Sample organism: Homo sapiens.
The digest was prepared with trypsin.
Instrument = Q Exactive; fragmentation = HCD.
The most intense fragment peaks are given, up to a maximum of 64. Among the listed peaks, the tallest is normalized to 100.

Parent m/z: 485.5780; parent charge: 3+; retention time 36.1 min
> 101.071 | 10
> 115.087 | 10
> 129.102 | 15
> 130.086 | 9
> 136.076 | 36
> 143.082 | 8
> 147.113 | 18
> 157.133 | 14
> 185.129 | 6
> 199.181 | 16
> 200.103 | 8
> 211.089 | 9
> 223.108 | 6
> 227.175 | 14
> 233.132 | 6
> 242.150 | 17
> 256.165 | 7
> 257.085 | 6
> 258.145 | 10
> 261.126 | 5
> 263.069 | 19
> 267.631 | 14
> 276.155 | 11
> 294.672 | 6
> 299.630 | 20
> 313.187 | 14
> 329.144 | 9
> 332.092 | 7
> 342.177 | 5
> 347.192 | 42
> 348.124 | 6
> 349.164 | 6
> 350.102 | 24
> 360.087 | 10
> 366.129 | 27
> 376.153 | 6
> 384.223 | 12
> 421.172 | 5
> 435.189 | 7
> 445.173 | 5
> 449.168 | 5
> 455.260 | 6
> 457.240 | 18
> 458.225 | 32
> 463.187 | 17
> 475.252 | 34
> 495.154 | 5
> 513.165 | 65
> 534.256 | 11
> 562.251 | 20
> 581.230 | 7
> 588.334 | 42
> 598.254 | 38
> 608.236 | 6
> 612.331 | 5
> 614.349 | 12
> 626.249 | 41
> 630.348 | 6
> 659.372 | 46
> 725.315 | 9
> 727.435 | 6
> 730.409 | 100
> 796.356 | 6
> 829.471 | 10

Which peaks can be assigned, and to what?
147.11 y1
276.16 y2
347.19 y3
475.25 y4
588.33 y5
294.67 y5++
659.37 y6
730.41 y7
829.47 y8
366.13 b3
513.17 b4
626.25 b5
725.32 b6
796.36 b7
129.10 y1-H2O
130.09 y1-NH3
258.15 y2-H2O
457.24 y4-H2O
458.23 y4-NH3
449.17 b4-CH4SO
495.15 b4-H2O
562.25 b5-CH4SO
608.24 b5-H2O
223.11 a2
598.25 a5
115.09 int(AA-CO)
143.08 int(AA)
157.13 int(AI-CO)
185.13 int(AI)
200.10 int(QA)
233.13 int(M[Oxidation]I-CO)
242.15 int(IQ)
256.17 int(AAI)
261.13 int(M[Oxidation]I)
263.07 int(DM[Oxidation])
313.19 int(AIQ)
329.14 int(QAE)
332.09 int(SDM[Oxidation]-H2O)
350.10 int(SDM[Oxidation])
376.15 int(DM[Oxidation]I)
384.22 int(AAIQ)
463.19 int(SDM[Oxidation]I)
101.07 Q immonium
136.08 Y immonium

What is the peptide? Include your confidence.
YSDM[Oxidation]IVAAIQAEK
Reliability: very high

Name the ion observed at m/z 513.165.
m/z 513.165, ion b4, the first 4 residues (YSDM), charge 1+.